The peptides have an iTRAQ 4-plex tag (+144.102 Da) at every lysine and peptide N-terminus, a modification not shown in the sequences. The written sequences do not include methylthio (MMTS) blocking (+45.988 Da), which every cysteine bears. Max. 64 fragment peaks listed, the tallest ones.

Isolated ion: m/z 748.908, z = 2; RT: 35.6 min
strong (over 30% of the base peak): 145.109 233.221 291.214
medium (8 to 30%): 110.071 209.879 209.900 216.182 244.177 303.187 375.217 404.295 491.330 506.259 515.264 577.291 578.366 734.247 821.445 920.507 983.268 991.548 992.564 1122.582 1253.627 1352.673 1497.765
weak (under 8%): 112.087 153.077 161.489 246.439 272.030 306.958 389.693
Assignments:
291.214,y1 +K
404.295,y2 +L
491.330,y3 +S
578.366,y4 +S
821.445,y6 +NE
920.507,y7 +V
991.548,y8 +A
1122.582,y9 +M
1253.627,y10 +M
244.177,b1 +V
375.217,b2 +M
506.259,b3 +M
577.291,b4 +A
216.182,a1
145.109,cleaved tag
Possible sequences:
#1 VMMAVNESSLK (99%)
Molecular formula: C58[13C]6H113N15[15N]2O19S2; Calculated mass: 1495.7982 Da; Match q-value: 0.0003; Measured neutral mass: 1495.801 Da

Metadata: Organisms in this study: Triticum aestivum and Triticum turgidum subsp. durum. Recorded for this sample: material: wholemeal flour (grain); extract: total extractable protein (50% 1-propanol, Tris-HCl, DTT), tryptic peptides; itraq mix: control cultivar (114, 116) and ATI-silenced line (115, 117). Proteins were cut into peptides with trypsin. MS/MS acquired on Q Exactive HF.